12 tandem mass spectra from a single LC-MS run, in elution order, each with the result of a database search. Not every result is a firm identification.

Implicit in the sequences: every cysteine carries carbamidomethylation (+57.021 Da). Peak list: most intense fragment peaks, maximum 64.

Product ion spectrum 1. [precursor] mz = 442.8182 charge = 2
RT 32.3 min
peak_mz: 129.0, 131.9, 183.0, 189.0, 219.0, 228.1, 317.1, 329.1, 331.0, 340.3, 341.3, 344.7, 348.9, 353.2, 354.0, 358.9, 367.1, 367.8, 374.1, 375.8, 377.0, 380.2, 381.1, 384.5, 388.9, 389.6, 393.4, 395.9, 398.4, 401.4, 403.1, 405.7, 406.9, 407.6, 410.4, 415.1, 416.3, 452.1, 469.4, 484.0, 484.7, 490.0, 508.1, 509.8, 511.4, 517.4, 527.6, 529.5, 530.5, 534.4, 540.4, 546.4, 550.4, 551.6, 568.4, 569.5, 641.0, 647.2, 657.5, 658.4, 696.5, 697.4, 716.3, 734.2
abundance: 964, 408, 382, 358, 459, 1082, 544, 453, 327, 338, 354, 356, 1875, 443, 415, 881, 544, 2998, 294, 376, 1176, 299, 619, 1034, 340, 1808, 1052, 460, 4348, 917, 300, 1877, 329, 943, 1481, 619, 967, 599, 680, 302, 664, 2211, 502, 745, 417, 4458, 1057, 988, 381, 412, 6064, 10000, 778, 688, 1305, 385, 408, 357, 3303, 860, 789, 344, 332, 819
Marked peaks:
189.0,y2+
228.1,b2+
317.1,y3+
348.9,b6++
393.4,y7++
398.4,b7++
416.3,y4+
469.4,b4+
511.4,y5-H2O+
529.5,y5+
530.5,y5+ iso1
540.4,a5+
550.4,b5-H2O+
568.4,b5+
569.5,b5+ iso1
657.5,y6+
658.4,y6+ iso1
696.5,b6+
697.4,b6+ iso1
Call: VKKLVKVA
ID confidence: 99%
Cleavages seen: 7 of 7; Protein match: Heat shock protein homolog pss1 (pss1, O59838)

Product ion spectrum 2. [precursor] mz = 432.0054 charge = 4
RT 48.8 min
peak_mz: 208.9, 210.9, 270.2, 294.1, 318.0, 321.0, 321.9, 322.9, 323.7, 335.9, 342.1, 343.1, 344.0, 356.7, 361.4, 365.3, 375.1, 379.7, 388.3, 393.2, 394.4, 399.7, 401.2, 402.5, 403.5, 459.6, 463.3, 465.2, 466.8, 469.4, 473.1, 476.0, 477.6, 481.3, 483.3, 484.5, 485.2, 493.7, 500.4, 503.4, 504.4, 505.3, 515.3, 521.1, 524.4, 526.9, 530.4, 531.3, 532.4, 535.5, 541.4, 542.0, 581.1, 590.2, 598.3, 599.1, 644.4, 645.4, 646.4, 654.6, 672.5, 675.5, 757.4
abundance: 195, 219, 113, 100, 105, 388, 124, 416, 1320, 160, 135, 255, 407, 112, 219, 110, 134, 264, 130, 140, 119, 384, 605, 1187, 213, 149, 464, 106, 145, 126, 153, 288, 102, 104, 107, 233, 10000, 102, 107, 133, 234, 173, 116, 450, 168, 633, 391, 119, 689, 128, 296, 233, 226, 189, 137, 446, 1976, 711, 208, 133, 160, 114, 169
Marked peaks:
323.7,y8+++
401.2,b3+
463.3,b8++
485.2,y8++
530.4,b4+
531.3,b4+ iso1
541.4,y9++
644.4,b5+
645.4,b5+ iso1
Call: RLMENLPAKHKLKF
ID confidence: 99%
Cleavages seen: 5 of 13; Protein match: Homoisocitrate dehydrogenase (lys12, O14104)

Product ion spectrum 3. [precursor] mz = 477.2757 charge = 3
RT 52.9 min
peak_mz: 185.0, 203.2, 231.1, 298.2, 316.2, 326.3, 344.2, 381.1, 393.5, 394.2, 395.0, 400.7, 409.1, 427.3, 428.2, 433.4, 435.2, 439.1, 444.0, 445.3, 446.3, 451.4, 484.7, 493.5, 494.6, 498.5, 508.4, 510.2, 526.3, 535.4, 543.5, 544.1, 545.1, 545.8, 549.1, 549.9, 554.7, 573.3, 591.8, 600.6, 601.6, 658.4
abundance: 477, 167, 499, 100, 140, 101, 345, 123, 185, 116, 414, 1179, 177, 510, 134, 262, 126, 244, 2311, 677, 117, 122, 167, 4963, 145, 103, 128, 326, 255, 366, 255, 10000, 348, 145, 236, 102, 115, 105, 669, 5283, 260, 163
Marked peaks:
231.1,b2+
344.2,b3+
400.7,y10+++
444.0,y7++
493.5,y8++
526.3,b5-H2O+
544.1,y9++ or b5+
600.6,y10++
Call: DDLTVTNVKRLR
ID confidence: 99%
Cleavages seen: 4 of 11; Protein match: Enolase 1-1 (eno101, P40370)

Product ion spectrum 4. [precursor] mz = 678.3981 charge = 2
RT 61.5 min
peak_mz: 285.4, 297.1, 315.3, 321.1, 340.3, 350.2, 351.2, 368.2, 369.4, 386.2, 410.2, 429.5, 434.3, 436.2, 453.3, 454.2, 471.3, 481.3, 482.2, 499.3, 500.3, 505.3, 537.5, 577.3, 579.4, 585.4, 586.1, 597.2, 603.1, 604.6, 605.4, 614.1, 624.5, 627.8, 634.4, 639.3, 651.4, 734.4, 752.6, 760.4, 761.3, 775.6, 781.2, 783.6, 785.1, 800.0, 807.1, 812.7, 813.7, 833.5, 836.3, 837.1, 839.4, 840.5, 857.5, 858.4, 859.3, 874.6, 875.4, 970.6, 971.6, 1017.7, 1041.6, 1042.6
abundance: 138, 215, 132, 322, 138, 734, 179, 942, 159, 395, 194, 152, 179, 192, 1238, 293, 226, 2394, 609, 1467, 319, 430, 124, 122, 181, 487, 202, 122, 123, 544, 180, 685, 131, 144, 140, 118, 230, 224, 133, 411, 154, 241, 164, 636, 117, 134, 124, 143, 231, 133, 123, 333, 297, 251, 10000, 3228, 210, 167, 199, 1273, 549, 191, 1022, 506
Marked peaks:
297.1,b3-H2O+
321.1,y3+
368.2,b4-H2O+
369.4,b4-H2O+ iso1
386.2,b4+
471.3,a5+
481.3,b5-H2O+
499.3,b5+
500.3,b5+ iso1
505.3,y5+
585.4,y12++
614.1,y13++
734.4,b8-H2O+
760.4,y8+
761.3,y8+ iso1
839.4,y9-H2O+
857.5,y9+
858.4,y9+ iso1
970.6,y10+
971.6,y10+ iso1
1041.6,y11+
1042.6,y11+ iso1
Call: EGKALPGVVALSSK
ID confidence: 99%
Cleavages seen: 8 of 13; Protein match: Phosphoglycerate kinase (pgk1, O60101)

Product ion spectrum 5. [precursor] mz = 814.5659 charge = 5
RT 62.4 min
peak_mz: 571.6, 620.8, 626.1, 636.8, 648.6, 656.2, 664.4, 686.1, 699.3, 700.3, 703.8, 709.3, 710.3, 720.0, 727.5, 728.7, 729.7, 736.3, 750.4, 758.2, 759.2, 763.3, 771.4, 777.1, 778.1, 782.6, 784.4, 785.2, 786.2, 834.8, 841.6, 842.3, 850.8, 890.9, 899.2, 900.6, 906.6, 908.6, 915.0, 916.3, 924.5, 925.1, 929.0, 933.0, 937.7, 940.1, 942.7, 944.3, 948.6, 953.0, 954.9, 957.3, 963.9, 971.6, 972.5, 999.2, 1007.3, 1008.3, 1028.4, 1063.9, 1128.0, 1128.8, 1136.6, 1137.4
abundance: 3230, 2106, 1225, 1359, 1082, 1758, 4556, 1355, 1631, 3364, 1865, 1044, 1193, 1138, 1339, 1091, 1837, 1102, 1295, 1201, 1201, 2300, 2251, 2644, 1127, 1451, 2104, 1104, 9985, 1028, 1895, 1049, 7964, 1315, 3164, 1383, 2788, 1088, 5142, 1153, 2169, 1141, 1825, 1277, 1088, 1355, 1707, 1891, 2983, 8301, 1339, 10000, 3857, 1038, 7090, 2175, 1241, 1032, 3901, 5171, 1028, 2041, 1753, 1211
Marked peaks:
571.6,y10++
664.4,y12++
899.2,b15++
1028.4,b17++
1063.9,b18++
1136.6,y20++
Call: DQLENDEEKNEKNPIEEANEENESVAATSNERQQH picked at isotope +1
ID confidence: 70%
Not ruled out: DQLENDEEKNEKN[Deamidated]PIEEANEENESVAATSNERQQH 5%; DQLEN[Deamidated]DEEKNEKNPIEEANEENESVAATSNERQQH 5%
Either deamidation, or the instrument picked a heavier isotope.

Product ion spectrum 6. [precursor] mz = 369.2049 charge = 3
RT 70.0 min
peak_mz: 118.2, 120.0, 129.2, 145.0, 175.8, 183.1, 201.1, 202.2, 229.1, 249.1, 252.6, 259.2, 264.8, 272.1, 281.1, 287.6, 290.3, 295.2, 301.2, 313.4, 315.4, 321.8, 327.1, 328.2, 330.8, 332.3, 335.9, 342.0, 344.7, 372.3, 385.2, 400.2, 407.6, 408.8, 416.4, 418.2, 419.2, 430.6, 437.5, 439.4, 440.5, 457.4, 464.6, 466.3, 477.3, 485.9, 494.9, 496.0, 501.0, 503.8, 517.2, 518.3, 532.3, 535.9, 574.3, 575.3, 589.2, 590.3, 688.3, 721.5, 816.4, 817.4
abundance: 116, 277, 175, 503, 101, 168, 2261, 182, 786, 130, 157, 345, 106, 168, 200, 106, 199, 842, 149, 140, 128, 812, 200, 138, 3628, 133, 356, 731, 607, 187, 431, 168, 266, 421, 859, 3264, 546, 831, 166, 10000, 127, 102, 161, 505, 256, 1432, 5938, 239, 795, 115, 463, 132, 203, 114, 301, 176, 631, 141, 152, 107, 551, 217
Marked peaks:
120.0,immonium F
201.1,a2+
229.1,b2+
259.2,y5++
295.2,b5++
344.7,b6++
385.2,b3+
408.8,b7++
418.2,y4+
419.2,y4+ iso1
430.6,y8-NH3++ or y8-H2O++
439.4,y8++
466.3,b8++
485.9,b9-H2O++
494.9,b9++
517.2,y5+
518.3,y5+ iso1
532.3,b4+
574.3,y6+
589.2,b5+
590.3,b5+ iso1
816.4,b7+
817.4,b7+ iso1
Call: DLRFGVKN[Deamidated]GV
ID confidence: 98%
Cleavages seen: 8 of 9; Protein match: Pyruvate kinase (pyk1, Q10208)

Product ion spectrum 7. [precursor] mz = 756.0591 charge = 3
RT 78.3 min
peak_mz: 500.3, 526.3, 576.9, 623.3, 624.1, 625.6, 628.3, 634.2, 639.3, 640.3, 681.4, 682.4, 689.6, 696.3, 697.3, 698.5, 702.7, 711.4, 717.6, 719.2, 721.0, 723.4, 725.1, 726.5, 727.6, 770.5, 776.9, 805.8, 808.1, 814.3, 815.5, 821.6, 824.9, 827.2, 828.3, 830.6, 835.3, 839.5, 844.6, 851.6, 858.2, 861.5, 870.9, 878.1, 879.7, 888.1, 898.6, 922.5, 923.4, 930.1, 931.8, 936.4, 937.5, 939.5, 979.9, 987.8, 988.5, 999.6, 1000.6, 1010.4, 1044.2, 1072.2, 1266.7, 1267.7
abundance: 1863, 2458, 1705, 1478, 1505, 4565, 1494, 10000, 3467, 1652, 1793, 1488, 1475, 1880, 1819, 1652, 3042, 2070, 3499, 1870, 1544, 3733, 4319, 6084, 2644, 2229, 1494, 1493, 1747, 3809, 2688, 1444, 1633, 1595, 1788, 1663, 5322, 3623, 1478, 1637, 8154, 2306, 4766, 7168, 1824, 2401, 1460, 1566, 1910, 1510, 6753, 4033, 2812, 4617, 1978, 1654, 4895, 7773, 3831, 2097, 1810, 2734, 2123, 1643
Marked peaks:
500.3,y10++
526.3,b5+
634.2,b12++
639.3,b6+
640.3,b6+ iso1
717.6,y21+++
726.5,b7+
727.6,b7+ iso1
770.5,y15++
814.3,y16++
830.6,b16-H2O++
839.5,b16++
870.9,y17++
922.5,b18-H2O++
931.8,b18++
936.4,b9+
937.5,b9+ iso1
939.5,y18++
999.6,y10+
1000.6,y10+ iso1
1010.4,y20++
1266.7,b12+
1267.7,b12+ iso1
Call: DMAAHLSPLKSDPEANLALKSG picked at isotope +1
ID confidence: 95%
Cleavages seen: 10 of 21; Protein match: Curved DNA-binding protein (cdb4, Q09184)

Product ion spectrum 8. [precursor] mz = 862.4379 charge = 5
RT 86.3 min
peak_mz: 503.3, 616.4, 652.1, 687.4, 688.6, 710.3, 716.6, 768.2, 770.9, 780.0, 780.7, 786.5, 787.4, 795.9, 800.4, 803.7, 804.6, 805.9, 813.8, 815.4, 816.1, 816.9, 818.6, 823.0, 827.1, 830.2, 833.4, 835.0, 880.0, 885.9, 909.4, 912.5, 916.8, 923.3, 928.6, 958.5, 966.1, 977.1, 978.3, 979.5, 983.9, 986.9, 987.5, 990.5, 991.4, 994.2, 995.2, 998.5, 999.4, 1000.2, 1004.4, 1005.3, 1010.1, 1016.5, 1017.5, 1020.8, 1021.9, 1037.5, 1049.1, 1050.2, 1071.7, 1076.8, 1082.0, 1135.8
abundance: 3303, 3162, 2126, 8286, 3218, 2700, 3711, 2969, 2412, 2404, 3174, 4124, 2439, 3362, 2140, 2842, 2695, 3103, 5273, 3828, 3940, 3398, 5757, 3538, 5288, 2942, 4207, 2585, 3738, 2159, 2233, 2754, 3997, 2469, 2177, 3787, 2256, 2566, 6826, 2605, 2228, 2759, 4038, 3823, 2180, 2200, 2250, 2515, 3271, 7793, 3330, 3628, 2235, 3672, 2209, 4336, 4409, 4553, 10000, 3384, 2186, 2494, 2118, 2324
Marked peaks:
503.3,y4+
616.4,y5+
652.1,y12++
687.4,y6+
688.6,y6+ iso1
710.3,b7+
780.0,y14++
786.5,y7+
787.4,y7+ iso1
928.6,y9+
1010.1,y18++
Call: DLSSGHLLHHTLGTHDFEYQM[Oxidation]EIAKKLTCAAVAIKRAE picked at isotope +1
ID confidence: 45%
Not ruled out: DLSSGHLLHHTLGTHDFEYQ[Deamidated]M[Oxidation]EIAKKLTCAAVAIKRAE 30%
Either deamidation, or the instrument picked a heavier isotope.

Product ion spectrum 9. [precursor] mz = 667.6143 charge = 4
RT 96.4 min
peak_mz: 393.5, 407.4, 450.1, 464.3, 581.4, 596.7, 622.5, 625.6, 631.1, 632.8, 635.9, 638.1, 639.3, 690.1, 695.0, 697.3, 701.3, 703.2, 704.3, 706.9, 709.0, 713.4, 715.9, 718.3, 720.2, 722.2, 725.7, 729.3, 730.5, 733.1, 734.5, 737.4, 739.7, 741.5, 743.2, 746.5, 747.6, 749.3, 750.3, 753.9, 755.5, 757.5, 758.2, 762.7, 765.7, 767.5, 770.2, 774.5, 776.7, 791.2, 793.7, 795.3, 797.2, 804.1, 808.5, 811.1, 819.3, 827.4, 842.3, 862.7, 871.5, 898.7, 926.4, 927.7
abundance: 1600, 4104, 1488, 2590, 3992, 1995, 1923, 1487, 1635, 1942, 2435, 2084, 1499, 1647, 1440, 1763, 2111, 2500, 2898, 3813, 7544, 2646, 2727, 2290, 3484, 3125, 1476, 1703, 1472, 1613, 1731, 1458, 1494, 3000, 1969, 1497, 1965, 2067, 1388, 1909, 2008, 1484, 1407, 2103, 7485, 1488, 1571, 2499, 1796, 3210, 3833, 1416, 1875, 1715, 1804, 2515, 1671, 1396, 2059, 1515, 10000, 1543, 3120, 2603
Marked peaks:
407.4,b6++
581.4,y16+++ or b14+++
625.6,b10++
706.9,b11++
729.3,y7+
765.7,y14++
926.4,b7+
927.7,y17++
Call: DLRQHYIPILYESLPVKLSTGHS picked at isotope +1
ID confidence: 90%
Cleavages seen: 6 of 22; Protein match: Replication factor C subunit 1 (rfc1, O60182)

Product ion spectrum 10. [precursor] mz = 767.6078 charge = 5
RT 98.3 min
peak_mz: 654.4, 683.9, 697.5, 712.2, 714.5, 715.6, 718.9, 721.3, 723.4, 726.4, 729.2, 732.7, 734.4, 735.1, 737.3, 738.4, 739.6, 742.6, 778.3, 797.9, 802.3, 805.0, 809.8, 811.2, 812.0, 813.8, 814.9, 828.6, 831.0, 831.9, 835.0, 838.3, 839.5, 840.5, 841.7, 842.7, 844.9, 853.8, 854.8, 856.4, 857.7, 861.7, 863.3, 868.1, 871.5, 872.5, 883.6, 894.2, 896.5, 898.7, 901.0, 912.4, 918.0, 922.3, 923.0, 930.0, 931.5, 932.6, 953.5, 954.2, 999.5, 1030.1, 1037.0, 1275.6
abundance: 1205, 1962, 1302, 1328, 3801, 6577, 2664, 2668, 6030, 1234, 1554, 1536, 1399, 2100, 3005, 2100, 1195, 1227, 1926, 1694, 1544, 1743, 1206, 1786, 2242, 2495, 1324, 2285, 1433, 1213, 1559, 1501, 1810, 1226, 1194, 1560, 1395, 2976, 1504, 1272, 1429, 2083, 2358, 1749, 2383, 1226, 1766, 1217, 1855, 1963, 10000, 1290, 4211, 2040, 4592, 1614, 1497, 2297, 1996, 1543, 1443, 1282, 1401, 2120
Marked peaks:
697.5,b6-H2O+
715.6,b6+
726.4,y6+
828.6,b7+
839.5,y7+
840.5,y7+ iso1
1275.6,b11+
Call: DESRNLLSNFVKEGGIVLHVHRNLEHIKSYLSE picked at isotope +1
ID confidence: 85%
Cleavages seen: 5 of 32; Protein match: Pentafunctional AROM polypeptide (aro1, Q9P7R0)

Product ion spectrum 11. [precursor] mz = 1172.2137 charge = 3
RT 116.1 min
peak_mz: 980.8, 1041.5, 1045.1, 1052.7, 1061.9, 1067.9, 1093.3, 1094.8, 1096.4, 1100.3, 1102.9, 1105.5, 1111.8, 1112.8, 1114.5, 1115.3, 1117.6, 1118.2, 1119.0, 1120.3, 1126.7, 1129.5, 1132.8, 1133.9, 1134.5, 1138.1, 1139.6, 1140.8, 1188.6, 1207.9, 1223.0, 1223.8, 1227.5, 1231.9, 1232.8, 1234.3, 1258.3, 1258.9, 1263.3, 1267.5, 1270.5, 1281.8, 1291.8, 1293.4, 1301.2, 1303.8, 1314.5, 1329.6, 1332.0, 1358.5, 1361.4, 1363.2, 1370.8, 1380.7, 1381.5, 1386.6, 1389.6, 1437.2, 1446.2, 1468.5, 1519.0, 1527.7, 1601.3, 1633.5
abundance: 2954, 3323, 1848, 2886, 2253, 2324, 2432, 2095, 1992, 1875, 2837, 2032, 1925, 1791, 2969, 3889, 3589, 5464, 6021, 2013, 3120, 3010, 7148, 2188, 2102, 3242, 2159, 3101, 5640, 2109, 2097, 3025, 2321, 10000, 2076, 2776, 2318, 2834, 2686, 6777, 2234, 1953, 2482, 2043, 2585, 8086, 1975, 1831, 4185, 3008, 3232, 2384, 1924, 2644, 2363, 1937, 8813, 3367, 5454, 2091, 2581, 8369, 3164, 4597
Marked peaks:
980.8,y19++
1052.7,b9+
1102.9,y21++
1132.8,b32+++
1139.6,b10+
1188.6,y23++
1227.5,y11+
1231.9,y24++
1267.5,y25++
1314.5,y12+
1332.0,y26++
1389.6,y27++
1446.2,y28++
1527.7,y29++
1601.3,y30++
Call: DVVFYIDEASGNDETGN[Deamidated]GSQTSPFKTAIHALET
ID confidence: 60%
Not ruled out: DVVFYIDEASGNDETGNGSQ[Deamidated]TSPFKTAIHALET 15%; DVVFYIDEASGN[Deamidated]DETGNGSQTSPFKTAIHALET 10%
Same sequence; the site is what is uncertain.
Protein match: Probable asparagine--tRNA ligase, cytoplasmic (nrs1, O94567)

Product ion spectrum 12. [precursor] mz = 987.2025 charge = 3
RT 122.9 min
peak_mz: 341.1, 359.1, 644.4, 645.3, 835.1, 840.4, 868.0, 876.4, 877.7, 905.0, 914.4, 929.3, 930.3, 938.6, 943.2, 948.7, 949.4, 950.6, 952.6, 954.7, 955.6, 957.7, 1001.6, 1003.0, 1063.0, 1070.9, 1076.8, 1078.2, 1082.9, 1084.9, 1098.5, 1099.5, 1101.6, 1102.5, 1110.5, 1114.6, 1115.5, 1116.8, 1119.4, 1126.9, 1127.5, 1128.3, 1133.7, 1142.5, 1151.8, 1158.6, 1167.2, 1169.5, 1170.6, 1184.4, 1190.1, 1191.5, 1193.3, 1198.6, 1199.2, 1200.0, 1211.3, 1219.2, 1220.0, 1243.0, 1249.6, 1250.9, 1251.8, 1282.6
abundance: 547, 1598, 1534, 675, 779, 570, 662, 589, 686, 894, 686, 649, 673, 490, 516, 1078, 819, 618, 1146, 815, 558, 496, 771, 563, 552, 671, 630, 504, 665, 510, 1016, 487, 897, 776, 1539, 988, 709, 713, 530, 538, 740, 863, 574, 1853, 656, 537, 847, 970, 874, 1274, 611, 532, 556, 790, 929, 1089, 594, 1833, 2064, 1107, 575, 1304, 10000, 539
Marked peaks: none made
Call: unidentified

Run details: The sample material stems from Schizosaccharomyces pombe OY26. Experimental condition: strain: oy26; material: whole cell lysate; extract: in-gel digest with AspN. The protease here was Asp-N. Recorded with CID fragmentation (instrument: LTQ Orbitrap Elite). Fragments were measured at unit resolution, so match them within 0.5 m/z.